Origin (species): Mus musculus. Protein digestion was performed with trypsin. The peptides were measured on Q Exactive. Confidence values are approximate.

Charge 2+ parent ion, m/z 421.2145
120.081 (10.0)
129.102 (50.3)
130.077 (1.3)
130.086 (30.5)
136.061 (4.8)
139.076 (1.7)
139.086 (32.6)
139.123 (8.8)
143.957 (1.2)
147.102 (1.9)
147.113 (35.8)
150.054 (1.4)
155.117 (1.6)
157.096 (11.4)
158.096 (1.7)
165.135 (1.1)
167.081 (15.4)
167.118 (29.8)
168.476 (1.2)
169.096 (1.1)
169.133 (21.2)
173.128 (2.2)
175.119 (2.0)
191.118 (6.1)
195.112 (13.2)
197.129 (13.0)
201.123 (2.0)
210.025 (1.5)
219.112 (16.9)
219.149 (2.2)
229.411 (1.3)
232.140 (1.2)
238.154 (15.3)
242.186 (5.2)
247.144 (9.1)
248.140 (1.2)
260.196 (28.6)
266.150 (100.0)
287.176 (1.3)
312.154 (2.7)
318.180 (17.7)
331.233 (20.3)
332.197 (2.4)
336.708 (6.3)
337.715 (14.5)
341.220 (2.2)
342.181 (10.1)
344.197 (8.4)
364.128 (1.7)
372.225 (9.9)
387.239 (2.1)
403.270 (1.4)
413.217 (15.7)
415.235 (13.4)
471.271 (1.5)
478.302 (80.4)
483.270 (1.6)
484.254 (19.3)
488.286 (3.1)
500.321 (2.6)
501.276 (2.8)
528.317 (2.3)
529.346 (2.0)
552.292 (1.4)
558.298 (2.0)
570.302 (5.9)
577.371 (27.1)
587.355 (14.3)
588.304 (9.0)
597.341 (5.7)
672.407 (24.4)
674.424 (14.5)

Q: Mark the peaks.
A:
- 147.113: y1
- 260.196: y2
- 331.233: y3
- 478.302: y4
- 577.371: y5
- 674.424: y6
- 337.715: y6++
- 364.128: b3
- 129.102: y1-H2O
- 130.086: y1-NH3
- 242.186: y2-H2O
- 167.081: b2-H3PO4
- 266.150: b3-H3PO4
- 413.217: b4-H3PO4
- 484.254: b5-H3PO4
- 597.341: b6-H3PO4
- 372.225: prec-H3PO4++
- 169.133: PV-CO internal
- 191.118: FA-CO internal
- 197.129: PV internal
- 219.112: FA internal
- 219.149: VF-CO internal
- 247.144: VF internal
- 318.180: VFA internal
- 332.197: FAL internal
- 344.197: PVF internal
- 415.235: PVFA internal
- 528.317: PVFAL internal
- 120.081: immonium F

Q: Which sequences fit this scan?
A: S[Phospho]PVFALK
Posterior probability: 99%
Also possible: n/a

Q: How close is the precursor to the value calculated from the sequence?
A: Theory gives m/z 421.2146; the error is then -0.2 ppm.

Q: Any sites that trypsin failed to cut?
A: None present.